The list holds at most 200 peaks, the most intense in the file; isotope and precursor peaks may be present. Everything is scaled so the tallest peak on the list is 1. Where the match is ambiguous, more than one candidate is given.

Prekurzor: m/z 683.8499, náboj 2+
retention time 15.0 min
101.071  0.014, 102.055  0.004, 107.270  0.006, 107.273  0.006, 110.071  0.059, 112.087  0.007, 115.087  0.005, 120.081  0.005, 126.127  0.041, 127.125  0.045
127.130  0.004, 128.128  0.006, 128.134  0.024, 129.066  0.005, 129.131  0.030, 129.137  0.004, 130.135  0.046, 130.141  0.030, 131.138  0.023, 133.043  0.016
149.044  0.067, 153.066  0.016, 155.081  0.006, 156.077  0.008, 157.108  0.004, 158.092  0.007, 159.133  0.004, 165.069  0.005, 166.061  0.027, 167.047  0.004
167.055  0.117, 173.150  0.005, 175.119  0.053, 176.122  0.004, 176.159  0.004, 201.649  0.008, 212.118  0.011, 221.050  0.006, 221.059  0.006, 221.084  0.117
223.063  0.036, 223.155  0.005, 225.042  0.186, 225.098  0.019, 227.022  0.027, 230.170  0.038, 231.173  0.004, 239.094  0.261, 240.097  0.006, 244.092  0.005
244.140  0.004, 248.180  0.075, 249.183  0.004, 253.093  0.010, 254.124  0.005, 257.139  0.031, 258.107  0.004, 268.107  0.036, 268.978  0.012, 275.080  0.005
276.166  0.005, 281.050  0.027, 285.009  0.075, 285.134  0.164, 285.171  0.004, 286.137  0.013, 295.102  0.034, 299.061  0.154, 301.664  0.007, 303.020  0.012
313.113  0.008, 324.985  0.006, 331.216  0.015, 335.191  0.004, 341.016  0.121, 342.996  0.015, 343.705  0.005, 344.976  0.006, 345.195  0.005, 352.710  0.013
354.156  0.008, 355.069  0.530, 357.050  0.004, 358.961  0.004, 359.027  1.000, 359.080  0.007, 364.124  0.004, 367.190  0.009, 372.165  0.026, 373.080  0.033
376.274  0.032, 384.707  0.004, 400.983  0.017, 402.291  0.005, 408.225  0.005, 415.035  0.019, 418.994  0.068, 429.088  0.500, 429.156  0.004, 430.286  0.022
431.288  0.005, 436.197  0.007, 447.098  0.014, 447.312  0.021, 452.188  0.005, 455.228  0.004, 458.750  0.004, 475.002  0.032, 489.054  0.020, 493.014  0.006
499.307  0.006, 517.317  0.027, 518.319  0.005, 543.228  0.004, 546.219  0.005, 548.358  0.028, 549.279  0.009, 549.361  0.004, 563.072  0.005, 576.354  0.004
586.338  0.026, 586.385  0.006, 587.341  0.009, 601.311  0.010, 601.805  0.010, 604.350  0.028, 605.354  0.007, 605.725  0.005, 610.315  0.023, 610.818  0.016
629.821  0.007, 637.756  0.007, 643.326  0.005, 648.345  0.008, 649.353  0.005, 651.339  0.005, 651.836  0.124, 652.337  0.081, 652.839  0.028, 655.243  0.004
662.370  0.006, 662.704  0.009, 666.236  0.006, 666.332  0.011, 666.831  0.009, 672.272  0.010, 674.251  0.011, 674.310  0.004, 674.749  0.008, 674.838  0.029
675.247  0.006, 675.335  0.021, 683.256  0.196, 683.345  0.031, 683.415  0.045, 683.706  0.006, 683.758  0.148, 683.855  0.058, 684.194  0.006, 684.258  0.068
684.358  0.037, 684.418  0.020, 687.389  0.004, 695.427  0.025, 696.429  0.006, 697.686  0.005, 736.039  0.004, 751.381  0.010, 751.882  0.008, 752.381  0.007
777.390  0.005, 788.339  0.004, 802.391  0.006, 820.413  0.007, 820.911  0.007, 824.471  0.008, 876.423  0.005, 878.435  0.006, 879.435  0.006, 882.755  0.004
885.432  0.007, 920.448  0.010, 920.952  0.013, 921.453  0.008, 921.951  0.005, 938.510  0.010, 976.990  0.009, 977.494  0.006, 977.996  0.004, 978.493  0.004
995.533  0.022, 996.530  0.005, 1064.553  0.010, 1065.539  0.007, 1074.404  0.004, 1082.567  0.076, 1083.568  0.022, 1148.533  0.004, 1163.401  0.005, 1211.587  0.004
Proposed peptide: FHSGNEFTAK[TMT6plex]
Match probability: 0.90
Lower-ranked matches: none in contention
Modified residues: a TMT 6/10/11-plex tag on K10; Elemental formula: C59[13C]4H92N15[15N]O18; Monoisotopic mass: 1365.6880 Da; Mass error: -2.0 ppm; Share of listed intensity explained: 16%; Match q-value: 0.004; Protein: ABC transporter substrate-binding protein (DQK91_19555, A0A6P1ZEQ2); Organism: Oceanidesulfovibrio marinus
Labelled peaks: 102.055 immonium E, 110.071 immonium H, 120.081 immonium F, 126.127 reporter, 127.125 reporter, 127.130 reporter, 128.128 reporter, 128.134 reporter, 129.131 reporter, 129.137 reporter, 130.135 reporter, 130.141 reporter, 131.138 reporter, 230.170 tag ion, 231.173 tag ion iso1, 257.139 a2, 285.134 b2, 286.137 b2 iso1, 354.156 b3-H2O, 372.165 b3, 376.274 y1, 430.286 y2-NH3, 431.288 y2-NH3 iso1, 447.312 y2, 452.188 b8-NH3²⁺, 543.228 b5, 548.358 y3, 549.361 y3 iso1, 601.311 y9-H2O²⁺, 601.805 y9-NH3²⁺, 610.315 y9²⁺, 610.818 y9²⁺ iso1, 655.243 b6-NH3, 672.272 b6, 674.838 precursor-H2O²⁺, 675.335 precursor-H2O²⁺ iso1, 695.427 y4, 696.429 y4 iso1, 824.471 y5, 938.510 y6, 995.533 y7, 996.530 y7 iso1, 1064.553 y8-H2O, 1065.539 y8-NH3, 1082.567 y8, 1083.568 y8 iso1

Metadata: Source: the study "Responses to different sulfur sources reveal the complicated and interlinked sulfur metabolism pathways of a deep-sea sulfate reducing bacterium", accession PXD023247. Organism of origin: Oceanidesulfovibrio marinus. Sample conditions: run type: fraction series; strain: CS1; material: cells. Proteins were digested with trypsin. Instrument = Q Exactive Plus; fragmentation = HCD.